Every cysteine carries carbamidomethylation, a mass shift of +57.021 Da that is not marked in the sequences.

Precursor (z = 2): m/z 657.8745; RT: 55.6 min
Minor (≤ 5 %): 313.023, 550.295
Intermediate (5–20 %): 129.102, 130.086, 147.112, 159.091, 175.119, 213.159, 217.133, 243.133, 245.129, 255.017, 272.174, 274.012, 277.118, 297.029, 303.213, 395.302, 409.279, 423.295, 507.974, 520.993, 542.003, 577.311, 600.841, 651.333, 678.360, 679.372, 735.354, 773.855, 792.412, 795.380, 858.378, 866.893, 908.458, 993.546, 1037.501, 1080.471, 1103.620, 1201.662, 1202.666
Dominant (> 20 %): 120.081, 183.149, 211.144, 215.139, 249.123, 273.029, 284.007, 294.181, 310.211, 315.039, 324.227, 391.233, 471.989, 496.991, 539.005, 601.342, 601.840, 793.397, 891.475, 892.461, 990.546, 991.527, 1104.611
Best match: LPLVVN(+0.98)TWPFK
Assignment confidence: 99%
Elemental formula: C66H99N13O15; Mass error: -3.0 ppm; Explained intensity: 49%; Protein: N(4)-(beta-N-acetylglucosaminyl)-L-asparaginase (AGA, P20933); Species: Homo sapiens; Order taken from the database: V5-N6
Peaks accounted for:
- Imm-F, 120.081
- y1-H2O, 129.102
- y1-NH3, 130.086
- y1, 147.112
- Imm-W, 159.091
- a2, 183.149
- b2, 211.144
- int LV, 213.159
- int PF-CO, 217.133
- int PF, 245.129
- y2, 294.181
- int PLV, 310.211
- b3, 324.227
- y3, 391.233
- a4, 395.302
- int PLVV, 409.279
- b4, 423.295
- y4, 577.311
- y5, 678.360
- y7, 892.461
- y8, 991.527
- y9, 1104.611
- y10, 1201.662
- y10 isotope, 1202.666

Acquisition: Species: Homo sapiens. The experiment used HCD for fragmentation.